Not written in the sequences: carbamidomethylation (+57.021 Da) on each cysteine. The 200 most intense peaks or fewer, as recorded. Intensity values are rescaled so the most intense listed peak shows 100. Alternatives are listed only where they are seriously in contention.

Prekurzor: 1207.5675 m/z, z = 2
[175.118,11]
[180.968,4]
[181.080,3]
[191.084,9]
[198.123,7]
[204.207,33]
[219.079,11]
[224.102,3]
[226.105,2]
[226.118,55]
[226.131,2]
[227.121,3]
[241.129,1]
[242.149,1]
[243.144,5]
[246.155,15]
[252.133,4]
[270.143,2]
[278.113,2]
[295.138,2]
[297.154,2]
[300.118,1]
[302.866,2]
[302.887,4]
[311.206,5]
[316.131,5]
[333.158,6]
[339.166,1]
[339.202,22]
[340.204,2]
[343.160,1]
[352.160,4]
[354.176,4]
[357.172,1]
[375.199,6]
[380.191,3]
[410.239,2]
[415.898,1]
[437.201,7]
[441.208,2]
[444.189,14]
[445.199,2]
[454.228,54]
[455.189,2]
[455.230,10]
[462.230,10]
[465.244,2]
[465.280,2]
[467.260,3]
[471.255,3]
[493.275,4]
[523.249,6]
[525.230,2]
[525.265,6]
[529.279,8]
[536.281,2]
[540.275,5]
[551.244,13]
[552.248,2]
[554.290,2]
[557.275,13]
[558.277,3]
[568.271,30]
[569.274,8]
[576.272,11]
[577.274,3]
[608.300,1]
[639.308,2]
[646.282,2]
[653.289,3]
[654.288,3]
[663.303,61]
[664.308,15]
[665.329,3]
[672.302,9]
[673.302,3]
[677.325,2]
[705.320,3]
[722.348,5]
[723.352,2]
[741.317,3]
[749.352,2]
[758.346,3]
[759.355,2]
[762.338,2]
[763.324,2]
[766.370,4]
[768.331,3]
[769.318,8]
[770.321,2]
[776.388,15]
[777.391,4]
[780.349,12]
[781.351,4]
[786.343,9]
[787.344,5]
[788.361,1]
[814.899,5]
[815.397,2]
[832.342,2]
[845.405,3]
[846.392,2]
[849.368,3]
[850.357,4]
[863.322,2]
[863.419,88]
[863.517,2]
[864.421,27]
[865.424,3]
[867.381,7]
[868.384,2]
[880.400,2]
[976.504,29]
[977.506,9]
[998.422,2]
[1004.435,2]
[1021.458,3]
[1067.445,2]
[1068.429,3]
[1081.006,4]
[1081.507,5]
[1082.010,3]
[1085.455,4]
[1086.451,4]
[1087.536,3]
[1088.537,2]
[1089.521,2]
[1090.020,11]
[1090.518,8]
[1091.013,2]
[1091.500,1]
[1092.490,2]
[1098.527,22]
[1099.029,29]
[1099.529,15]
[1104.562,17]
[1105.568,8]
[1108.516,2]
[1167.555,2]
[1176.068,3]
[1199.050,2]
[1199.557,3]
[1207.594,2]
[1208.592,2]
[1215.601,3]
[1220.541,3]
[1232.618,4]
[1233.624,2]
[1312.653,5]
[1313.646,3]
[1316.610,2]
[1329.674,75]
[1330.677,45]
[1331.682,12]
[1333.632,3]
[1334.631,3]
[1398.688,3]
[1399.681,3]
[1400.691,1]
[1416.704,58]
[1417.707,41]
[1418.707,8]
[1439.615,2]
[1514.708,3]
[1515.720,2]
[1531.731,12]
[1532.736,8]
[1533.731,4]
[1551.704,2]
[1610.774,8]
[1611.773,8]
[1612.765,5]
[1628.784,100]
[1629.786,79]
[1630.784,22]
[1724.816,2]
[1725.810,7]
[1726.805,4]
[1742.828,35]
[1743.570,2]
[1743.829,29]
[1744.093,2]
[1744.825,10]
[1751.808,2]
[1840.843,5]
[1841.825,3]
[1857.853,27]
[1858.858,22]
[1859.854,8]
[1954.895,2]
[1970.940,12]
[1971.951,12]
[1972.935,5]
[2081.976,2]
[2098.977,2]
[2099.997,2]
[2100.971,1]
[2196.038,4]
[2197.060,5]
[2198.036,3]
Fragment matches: 175.118 (y1), 191.084 (a2), 198.123 (int. PQ-CO), 219.079 (b2), 226.118 (int. PQ), 227.121 (int. PQ isotope), 242.149 (int. QL), 246.155 (y2), 252.133 (b3-CH4SO), 297.154 (int. APQ), 300.118 (int. PDS), 316.131 (b3), 339.202 (int. PQL), 340.204 (int. PQL isotope), 343.160 (int. LDN), 354.176 (int. PQQ), 375.199 (y3), 380.191 (b4-CH4SO), 410.239 (int. APQL), 441.208 (int. SPQQ), 444.189 (b4), 445.199 (y4-NH3), 454.228 (int. PQLD), 455.230 (int. PQLD isotope), 462.230 (y4), 467.260 (int. PQQI), 493.275 (b5-CH4SO), 525.230 (int. PDSPQ), 529.279 (a5), 554.290 (int. PQQIS), 557.275 (b5), 558.277 (b5 isotope), 568.271 (int. PQLDN), 569.274 (int. PQLDN isotope), 576.272 (y5), 577.274 (y5 isotope), 608.300 (y11-NH3^2+), 646.282 (y6-NH3), 653.289 (int. PDSPQQ), 654.288 (b6-H2O), 663.303 (y6), 664.308 (y6 isotope), 672.302 (b6), 673.302 (b6 isotope), 722.348 (b7-CH4SO), 723.352 (b7-CH4SO isotope), 758.346 (a7), 759.355 (a7 isotope), 766.370 (y14^2+), 768.331 (b7-H2O), 769.318 (b7-NH3), 770.321 (b7-NH3 isotope), 776.388 (y7), 777.391 (y7 isotope), 786.343 (b7), 787.344 (b7 isotope), 814.899 (y15^2+), 815.397 (y15^2+ isotope), 845.405 (y8-H2O), 846.392 (y8-NH3), 863.419 (y8), 864.421 (y8 isotope), 865.424 (y8 2nd isotope), 976.504 (y9), 977.506 (y9 isotope), 998.422 (b9), 1021.458 (b10-CH4SO), 1067.445 (b10-H2O), 1068.429 (b10-NH3), 1085.455 (b10), 1086.451 (b10 isotope), 1087.536 (y10-NH3), 1088.537 (y10-NH3 isotope), 1089.521 (y20-H2O^2+), 1090.020 (y20-NH3^2+), 1090.518 (y20-NH3^2+ isotope), 1091.013 (y20-NH3^2+ 2nd isotope), 1098.527 (y20^2+), 1099.029 (y20^2+ isotope), 1099.529 (y20^2+ 2nd isotope), 1104.562 (y10), 1105.568 (y10 isotope), 1199.050 (precursor-NH3^2+), 1199.557 (precursor-NH3^2+ isotope), 1215.601 (y11-NH3), 1232.618 (y11), 1233.624 (y11 isotope), 1312.653 (y12-NH3), 1313.646 (y12-NH3 isotope), 1329.674 (y12), 1330.677 (y12 isotope), 1331.682 (y12 2nd isotope), 1398.688 (y13-H2O), 1399.681 (y13-NH3), 1400.691 (y13-NH3 isotope), 1416.704 (y13), 1417.707 (y13 isotope), 1418.707 (y13 2nd isotope), 1514.708 (y14-NH3), 1515.720 (y14-NH3 isotope), 1531.731 (y14), 1532.736 (y14 isotope), 1533.731 (y14 2nd isotope), 1551.704 (b14), 1610.774 (y15-H2O), 1611.773 (y15-H2O isotope), 1612.765 (y15-H2O 2nd isotope), 1628.784 (y15), 1629.786 (y15 isotope), 1630.784 (y15 2nd isotope), 1724.816 (y16-H2O), 1725.810 (y16-NH3), 1726.805 (y16-NH3 isotope), 1742.828 (y16), 1743.829 (y16 isotope), 1744.825 (y16 2nd isotope), 1751.808 (b16), 1857.853 (y17), 1858.858 (y17 isotope), 1859.854 (y17 2nd isotope), 1970.940 (y18), 1971.951 (y18 isotope), 2081.976 (y19-NH3), 2098.977 (y19), 2099.997 (y19 isotope), 2196.038 (y20)
Rank 1: M[Oxidation]APQLDNPDSPQQISISNSEAR [99%]
Modified residues: oxidation on M1; Chemical formula: C98H160N30O39S; Precursor error: +1.0 ppm; Cleavages seen: 20 of 21; Stretches of unproven order: M1-A2

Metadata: The analysed material came from Mus musculus. Sample conditions: genotype: wild type; treatment: anti-MCCA antibody pull-down. The peptides result from digestion with trypsin. Instrument: Q Exactive (fragmentation by HCD).